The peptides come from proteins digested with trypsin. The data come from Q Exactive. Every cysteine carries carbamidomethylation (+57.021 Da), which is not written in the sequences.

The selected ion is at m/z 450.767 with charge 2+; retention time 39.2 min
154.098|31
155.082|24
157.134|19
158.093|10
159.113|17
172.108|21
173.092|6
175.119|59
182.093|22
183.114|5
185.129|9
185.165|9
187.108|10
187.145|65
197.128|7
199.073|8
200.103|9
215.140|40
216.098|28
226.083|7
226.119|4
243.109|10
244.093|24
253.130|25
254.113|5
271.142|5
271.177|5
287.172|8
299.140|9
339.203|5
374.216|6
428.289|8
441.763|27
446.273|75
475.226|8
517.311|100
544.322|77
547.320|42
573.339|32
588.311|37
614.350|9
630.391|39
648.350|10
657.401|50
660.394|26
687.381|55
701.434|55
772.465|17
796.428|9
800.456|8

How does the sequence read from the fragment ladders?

The precursor m/z of 450.767 at charge 2+ translates to a neutral mass of 899.519 Da.

y-ion series, C-terminus onward, starting at 19.018 (water plus a proton):
y1 175.119: +156.101 = R
y(n) 446.273: +271.154 = a gap that this step does not resolve
y(n) 517.311: +71.038 = A
y(n) 630.391: +113.080 = L/I
y(n) 701.434: +71.043 = A
y(n) 772.465: +71.031 = A
Subtracting the last y ion from MH+: 128.06 = Q

Stepping through the b ions from the N-terminus, beginning from a proton (1.007):
b2 200.103: +199.096 = perhaps A + Q (order unknown)
b3 271.142: +71.039 = A

These singly charged ions give only part of the sequence: QAALA{271.154}R. Each L may be isoleucine.

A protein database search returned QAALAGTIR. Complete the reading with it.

GTI accounts for the 271.154 gap (calc. 271.153).
Total: 899.519 Da calculated, 899.519 Da from the precursor.

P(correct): 99%
Identified fragments: 158.093 y1-NH3 | 172.108 a2 | 175.119 y1 | 182.093 b2-H2O | 200.103 b2 | 253.130 b3-H2O | 254.113 b3-NH3 | 271.142 b3 | 271.177 y2-NH3 | 441.763 precursor-H2O^2 | 446.273 y4 | 517.311 y5 | 630.391 y6 | 701.434 y7 | 772.465 y8